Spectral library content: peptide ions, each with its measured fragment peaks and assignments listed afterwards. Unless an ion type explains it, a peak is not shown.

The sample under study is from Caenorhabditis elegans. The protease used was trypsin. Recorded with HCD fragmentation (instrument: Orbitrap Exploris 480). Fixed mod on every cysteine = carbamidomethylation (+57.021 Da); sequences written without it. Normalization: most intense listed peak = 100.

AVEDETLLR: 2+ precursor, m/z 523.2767
143.117 100 a2
171.112 37 b2
175.118 14 y1
201.124 4 int. VE-28
227.065 3 int. ED-18
229.117 3 int. VE
245.076 3 int. ED
271.174 1 y2-17
288.202 8 y2
300.153 2 b3
401.288 6 y3
415.182 1 b4
487.757 2 y8(2+)
502.333 13 y4
613.360 2 y5-18
631.374 18 y5
746.401 37 y6
857.431 12 y7-18
875.442 96 y7
974.516 4 y8
Certainty: high, 90%